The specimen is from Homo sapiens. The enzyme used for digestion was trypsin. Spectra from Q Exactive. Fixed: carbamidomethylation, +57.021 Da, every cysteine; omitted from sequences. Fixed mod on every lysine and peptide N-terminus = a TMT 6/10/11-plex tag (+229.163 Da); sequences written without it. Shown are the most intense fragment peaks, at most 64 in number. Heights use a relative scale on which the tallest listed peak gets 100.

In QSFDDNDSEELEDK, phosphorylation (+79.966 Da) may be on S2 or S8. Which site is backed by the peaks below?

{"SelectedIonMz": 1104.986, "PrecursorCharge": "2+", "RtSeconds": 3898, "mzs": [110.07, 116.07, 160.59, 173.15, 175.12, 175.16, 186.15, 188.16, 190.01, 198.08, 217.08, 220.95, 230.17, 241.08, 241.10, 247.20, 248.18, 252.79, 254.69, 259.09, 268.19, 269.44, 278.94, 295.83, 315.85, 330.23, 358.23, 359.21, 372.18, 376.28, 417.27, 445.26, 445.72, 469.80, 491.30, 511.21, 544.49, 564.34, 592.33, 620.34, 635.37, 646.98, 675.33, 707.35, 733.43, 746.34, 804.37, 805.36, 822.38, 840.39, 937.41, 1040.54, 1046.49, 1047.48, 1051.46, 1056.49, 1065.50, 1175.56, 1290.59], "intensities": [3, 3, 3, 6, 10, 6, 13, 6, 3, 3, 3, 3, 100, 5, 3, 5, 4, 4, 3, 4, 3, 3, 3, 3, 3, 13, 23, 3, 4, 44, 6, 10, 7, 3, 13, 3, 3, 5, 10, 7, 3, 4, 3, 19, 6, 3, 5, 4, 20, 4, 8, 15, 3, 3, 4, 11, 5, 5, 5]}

Evidence: b2+ at 445.26, b4+ at 707.35 and b5+ at 822.38. Fits S8. Does not fit S2. The site of modification is S8; the peptide is QSFDDNDS(ph)EELEDK.

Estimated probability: 99%
Annotated peaks: 230.17 (tag ion), 376.28 (y1+), 358.23 (b1+), 822.38 (b5+), 707.35 (b4+), 491.30 (y2+), 330.23 (a1+), 445.26 (b2+), 592.33 (b3+), 620.34 (y3+), 733.43 (y4+), 417.27 (a2+), 1175.56 (y8-H3PO4+), 564.34 (a3+), 804.37 (b5-H2O+), 1051.46 (b7+), 805.36 (b5-NH3+), 372.18 (EEL internal)